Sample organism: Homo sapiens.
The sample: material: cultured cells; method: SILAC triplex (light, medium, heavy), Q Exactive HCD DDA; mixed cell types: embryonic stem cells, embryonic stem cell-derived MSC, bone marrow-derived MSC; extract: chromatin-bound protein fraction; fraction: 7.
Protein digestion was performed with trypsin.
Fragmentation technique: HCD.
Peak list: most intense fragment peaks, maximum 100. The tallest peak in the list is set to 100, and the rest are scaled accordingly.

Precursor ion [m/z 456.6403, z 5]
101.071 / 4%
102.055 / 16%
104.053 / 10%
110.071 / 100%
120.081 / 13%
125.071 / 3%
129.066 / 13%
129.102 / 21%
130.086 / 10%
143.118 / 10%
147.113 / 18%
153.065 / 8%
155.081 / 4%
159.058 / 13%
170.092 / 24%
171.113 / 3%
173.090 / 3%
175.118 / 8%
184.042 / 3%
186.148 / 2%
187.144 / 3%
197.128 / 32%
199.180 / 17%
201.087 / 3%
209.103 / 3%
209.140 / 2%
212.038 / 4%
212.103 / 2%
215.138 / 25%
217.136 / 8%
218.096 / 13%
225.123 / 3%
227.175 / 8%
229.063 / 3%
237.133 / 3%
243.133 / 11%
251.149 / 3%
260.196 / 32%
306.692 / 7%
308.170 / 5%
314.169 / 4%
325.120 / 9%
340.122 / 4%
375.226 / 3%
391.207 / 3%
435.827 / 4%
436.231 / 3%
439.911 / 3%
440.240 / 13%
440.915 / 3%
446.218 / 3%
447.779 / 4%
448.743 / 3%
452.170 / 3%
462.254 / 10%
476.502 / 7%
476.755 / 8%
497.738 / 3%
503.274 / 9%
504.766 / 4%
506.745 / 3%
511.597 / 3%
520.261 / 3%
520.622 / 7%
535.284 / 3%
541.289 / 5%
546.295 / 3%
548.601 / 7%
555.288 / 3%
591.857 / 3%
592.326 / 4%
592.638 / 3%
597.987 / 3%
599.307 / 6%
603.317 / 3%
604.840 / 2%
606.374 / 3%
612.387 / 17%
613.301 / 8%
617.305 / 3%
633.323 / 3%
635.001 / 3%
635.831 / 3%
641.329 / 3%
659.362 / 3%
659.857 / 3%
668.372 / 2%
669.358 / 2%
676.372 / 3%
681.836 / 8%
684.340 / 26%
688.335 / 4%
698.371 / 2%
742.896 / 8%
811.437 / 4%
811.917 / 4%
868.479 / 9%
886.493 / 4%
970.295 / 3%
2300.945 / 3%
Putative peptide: NMLEAVHTIHQHGIVHSDLK
Est. probability: 0.99
Molecular formula: C99H159N31O29S; Monoisotopic mass: 2278.1641 Da; Error: +0.5 ppm; Matched intensity: 39%; Source protein: Dual specificity protein kinase TTK (TTK, P33981); Protein positions: 630-649; Precursor neutral mass: 2278.165 Da; Order not shown by the fragments: N1-E4, A5-V6, T8-I9, H10-Q11, G13-I14
Fragment ions:
y1	147.113
y2	260.196
y3	375.226
y4	462.254
y5	599.307
y6	698.371
y8	868.479
y9²⁺	503.274
y11²⁺	635.831
y13²⁺	742.896
y14²⁺	811.437
y14³⁺	541.289
y16³⁺	597.987
y1-H2O	129.102
y1-NH3	130.086
b2-NH3	229.063
a2	218.096
internal AVH	308.170
internal LEA	314.169
internal HSD	340.122
imm. Q	101.071
imm. E	102.055
imm. M	104.053
imm. H	110.071